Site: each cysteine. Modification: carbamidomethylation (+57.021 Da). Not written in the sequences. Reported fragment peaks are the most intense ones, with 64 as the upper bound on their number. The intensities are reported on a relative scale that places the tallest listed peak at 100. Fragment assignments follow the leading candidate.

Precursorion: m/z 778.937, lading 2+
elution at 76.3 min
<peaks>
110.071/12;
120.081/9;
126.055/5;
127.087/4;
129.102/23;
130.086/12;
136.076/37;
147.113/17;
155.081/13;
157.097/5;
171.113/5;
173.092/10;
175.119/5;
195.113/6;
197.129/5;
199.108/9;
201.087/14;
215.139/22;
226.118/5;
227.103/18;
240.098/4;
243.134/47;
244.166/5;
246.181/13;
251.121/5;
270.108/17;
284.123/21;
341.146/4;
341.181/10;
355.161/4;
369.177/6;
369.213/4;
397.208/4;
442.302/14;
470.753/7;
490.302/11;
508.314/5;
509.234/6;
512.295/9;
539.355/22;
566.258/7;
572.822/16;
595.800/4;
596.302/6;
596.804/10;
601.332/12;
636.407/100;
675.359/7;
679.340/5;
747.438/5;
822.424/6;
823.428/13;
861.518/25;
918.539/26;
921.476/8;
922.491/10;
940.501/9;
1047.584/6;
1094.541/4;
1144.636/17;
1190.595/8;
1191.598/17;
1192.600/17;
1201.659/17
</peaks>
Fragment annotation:
147.11	y1 +K
246.18	y2 +V
442.30	y4 +PV
539.36	y5 +P
636.41	y6 +P
861.52	y8 +PQ
918.54	y9 +G
1047.58	y10 +E
1144.64	y11 +P
572.82	y11++
1201.66	y12 +G
601.33	y12++
243.13	b2 +LE
921.48	b9
129.10	y1-H2O
130.09	y1-NH3
747.44	y7-NH3
215.14	a2
127.09	internal GP-CO
155.08	internal GP
171.11	internal LG
195.11	internal PP
197.13	internal PV
199.11	internal PE-CO
226.12	internal PQ
227.10	internal PE
284.12	internal GPE
341.15	internal GPEG
397.21	internal ELGP
490.30	internal PPPVV
509.23	internal PEGPQ
Hits:
1. LELGPEGPQPPPVVK, very high, 99%
Molecular formula: C72H117N17O21 | Theoretical neutral mass: 1555.8610 Da | Cleavages seen: 11 of 14 | Precursor neutral mass: 1555.859 Da

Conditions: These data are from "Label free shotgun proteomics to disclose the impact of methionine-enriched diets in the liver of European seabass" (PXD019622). The analysed material came from Dicentrarchus labrax. The sample: material: liver; time: 85 days of feeding. For digestion, trypsin was used. Spectrometer: Q Exactive.